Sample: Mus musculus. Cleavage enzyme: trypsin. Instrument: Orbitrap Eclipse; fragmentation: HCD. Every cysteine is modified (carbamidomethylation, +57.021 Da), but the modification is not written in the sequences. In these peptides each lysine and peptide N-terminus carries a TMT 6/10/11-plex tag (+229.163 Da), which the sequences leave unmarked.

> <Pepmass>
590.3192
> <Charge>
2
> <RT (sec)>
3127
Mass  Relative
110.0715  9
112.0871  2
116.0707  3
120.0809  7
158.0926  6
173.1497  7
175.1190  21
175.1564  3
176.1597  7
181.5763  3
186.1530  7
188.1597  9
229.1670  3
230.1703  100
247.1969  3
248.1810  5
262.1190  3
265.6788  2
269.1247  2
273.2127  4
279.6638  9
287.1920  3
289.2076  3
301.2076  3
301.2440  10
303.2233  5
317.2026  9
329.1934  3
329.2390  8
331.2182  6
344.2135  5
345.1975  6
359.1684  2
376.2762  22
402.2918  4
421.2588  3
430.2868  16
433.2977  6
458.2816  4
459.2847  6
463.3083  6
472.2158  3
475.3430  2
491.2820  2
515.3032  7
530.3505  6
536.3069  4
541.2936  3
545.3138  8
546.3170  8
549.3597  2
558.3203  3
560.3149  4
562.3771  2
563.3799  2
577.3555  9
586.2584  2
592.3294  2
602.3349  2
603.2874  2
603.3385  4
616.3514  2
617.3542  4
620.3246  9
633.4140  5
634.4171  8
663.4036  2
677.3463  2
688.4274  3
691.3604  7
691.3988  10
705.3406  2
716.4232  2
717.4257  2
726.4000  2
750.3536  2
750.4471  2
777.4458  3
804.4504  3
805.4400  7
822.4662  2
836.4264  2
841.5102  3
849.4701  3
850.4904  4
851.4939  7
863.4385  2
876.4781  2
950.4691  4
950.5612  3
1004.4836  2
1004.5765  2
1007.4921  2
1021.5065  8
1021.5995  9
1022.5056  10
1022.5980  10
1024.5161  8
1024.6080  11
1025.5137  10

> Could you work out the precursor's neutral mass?
M = (m/z − 1.00728) × 2 = 1178.624 Da.

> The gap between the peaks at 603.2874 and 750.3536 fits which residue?
Gap 147.0662: phenylalanine (F), residue mass 147.0684.

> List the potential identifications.
SLFNNAER
Match confidence: very strong
Next best: none

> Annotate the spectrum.
230.1703 -> tag ion | 175.1190 -> y1 | 430.2868 -> b2 | 691.3988 -> b4 | 317.2026 -> b1 | 577.3555 -> b3 | 120.0809 -> immonium F | 805.4400 -> b5 | 158.0926 -> y1-NH3 | 402.2918 -> a2 | 777.4458 -> a5 | 289.2076 -> a1 | 472.2158 -> y4-NH3 | 750.3536 -> y6 | 549.3597 -> a3 | 112.0871 -> immonium R-NH3 | 876.4781 -> b6 | 863.4385 -> y7 | 663.4036 -> a4 | 603.2874 -> y5 | 586.2584 -> y5-NH3

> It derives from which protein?
Exportin-7 (Xpo7, Q9EPK7), residues 293 to 300.

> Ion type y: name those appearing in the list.
y1, y5, y6 and y7.

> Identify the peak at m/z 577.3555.
m/z 577.3555: b3, the first 3 residues (SLF), charge 1+.

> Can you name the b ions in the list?
b1, b2, b3, b4, b5 and b6.